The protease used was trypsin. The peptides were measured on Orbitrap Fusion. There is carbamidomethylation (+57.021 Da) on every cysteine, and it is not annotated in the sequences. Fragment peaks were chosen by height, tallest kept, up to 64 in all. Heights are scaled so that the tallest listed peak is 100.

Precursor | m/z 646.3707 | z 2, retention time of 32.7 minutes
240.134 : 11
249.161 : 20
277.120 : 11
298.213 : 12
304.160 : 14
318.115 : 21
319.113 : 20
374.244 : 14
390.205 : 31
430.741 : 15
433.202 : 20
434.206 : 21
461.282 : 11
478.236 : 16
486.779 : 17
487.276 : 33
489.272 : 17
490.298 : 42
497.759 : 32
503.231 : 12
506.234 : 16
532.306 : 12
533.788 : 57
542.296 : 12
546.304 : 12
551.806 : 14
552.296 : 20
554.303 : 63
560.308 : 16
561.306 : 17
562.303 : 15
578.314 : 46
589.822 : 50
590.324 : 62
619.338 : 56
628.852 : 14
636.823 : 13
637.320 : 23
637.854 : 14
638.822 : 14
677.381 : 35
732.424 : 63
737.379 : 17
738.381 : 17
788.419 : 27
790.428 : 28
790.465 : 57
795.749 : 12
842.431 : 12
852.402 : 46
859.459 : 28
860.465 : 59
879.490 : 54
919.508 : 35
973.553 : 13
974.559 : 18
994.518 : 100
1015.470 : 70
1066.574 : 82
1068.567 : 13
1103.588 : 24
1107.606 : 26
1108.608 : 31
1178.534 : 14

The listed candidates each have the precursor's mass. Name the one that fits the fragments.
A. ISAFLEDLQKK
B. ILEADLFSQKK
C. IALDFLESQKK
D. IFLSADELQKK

The answer is C.

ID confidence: 0.90
Fragment assignments:
b3 298.21
internal-LDFL 489.27
y4 490.30
y8²⁺ 497.76
b5-H2O 542.30
y9²⁺ 554.30
b5 560.31
y10²⁺ 589.82
y10²⁺+i 590.32
y5 619.34
parent-NH3²⁺ 637.85
y6 732.42
y7 879.49
y8 994.52
y9 1107.61
y9+i 1108.61
Apparently also in the isolation window: LIFEIVSTDKK (2+, m/z 646.88): b3 374.24, y5 578.31, y6 677.38, y7 790.47, y8 919.51, y9 1066.57